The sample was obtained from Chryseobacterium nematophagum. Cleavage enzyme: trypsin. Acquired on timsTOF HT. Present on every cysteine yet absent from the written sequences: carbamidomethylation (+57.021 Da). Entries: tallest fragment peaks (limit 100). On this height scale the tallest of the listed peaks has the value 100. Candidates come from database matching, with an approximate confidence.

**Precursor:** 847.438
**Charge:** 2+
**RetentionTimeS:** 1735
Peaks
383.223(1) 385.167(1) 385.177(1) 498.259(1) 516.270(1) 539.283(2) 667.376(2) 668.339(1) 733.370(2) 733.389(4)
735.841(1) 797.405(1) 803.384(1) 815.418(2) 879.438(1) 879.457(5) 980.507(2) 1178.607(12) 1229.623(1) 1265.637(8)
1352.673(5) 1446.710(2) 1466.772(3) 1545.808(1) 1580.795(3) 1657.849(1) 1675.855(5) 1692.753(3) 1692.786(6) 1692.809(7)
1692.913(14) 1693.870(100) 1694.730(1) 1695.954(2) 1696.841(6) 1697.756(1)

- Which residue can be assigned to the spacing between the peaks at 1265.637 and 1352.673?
  The gap is 87.036, which matches serine (S), residue mass 87.032.

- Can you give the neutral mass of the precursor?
  The calculation (m/z − 1.00728) × 2 returns 1692.861 Da.

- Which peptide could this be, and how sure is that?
  LDISSPTTPDKYQTK
Match probability: 0.99

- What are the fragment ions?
  - 498.259: b5-H2O
- 516.270: b5
- 539.283: y4
- 667.376: y5
- 733.389: y13^2+
- 797.405: b8-H2O
- 815.418: b8
- 879.457: y7
- 980.507: y8
- 1178.607: y10
- 1265.637: y11
- 1352.673: y12
- 1446.710: b13
- 1580.795: y14
- 1693.870: prec

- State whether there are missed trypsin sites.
  1, on the C-terminal side of K11.